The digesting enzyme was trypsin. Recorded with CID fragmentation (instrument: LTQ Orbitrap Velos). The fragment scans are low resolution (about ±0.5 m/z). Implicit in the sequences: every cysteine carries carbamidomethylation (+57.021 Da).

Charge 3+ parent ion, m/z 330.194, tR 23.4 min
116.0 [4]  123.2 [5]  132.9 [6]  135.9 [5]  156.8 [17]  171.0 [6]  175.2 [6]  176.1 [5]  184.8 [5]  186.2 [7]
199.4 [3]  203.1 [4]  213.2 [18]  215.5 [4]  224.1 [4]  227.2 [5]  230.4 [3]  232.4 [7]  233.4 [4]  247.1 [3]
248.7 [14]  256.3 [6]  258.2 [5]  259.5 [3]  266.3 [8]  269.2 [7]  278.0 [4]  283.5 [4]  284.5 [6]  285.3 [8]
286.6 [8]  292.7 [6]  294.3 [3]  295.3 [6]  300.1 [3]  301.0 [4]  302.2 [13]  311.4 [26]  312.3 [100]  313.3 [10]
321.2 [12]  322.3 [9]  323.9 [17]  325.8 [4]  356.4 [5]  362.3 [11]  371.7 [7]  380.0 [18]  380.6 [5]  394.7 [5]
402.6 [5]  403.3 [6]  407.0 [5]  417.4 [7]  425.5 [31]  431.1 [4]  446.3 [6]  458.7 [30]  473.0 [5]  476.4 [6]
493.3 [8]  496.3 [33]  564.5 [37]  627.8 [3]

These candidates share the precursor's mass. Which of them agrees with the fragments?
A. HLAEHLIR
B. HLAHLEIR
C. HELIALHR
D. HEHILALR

(C)

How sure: 0.99
Identified fragments:
mz,ion
175.2,y(1)
312.3,y(2)
156.8,y(2)^2+
425.5,y(3)
213.2,y(3)^2+
496.3,y(4)
248.7,y(4)^2+
380.0,b(3)
493.3,b(4)
564.5,b(5)